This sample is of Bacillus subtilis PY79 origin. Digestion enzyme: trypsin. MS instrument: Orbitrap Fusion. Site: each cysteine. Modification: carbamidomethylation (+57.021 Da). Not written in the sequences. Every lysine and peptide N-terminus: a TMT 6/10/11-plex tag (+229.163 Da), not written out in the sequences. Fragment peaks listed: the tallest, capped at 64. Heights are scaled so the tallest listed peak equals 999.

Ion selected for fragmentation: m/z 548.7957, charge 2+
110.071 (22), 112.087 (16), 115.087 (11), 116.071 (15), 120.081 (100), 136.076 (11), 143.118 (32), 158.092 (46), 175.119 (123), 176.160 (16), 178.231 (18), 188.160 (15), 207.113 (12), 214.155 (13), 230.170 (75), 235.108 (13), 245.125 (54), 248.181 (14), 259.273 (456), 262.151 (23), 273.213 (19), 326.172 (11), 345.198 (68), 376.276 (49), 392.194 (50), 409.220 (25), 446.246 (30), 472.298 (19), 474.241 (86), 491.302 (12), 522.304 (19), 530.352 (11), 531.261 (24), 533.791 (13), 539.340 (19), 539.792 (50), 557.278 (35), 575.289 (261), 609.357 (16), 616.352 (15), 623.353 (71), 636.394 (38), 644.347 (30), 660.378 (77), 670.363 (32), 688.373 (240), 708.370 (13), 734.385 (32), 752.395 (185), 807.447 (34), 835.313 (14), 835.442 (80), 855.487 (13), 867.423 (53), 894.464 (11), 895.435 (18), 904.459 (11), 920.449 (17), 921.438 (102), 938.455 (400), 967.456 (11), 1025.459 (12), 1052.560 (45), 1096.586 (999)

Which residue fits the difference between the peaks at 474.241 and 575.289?
The interval measures 101.048 and matches threonine (T), residue mass 101.048.

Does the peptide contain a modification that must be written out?
No reportable modification.

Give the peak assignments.
mz,ion
175.119,y1 +R
262.151,y2 +S
409.220,y3 +F
522.304,y4 +I
623.353,y5 +T
752.395,y6 +E
345.198,b1 +D
474.241,b2 +E
575.289,b3 +T
688.373,b4 +I
835.442,b5 +F
158.092,y1-NH3
245.125,y2-NH3
392.194,y3-NH3
734.385,y6-H2O
557.278,b3-H2O
670.363,b4-H2O
904.459,b6-H2O
446.246,a2
660.378,a4
807.447,a5
539.792,precursor-H2O^2
1096.586,precursor
112.087,Imm-R-NH3
120.081,Imm-F
230.170,intact tag

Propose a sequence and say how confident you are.
DETIFSR (firm)

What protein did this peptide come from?
Spore germination lipase LipC (lipC, P42969), residues 96 to 102.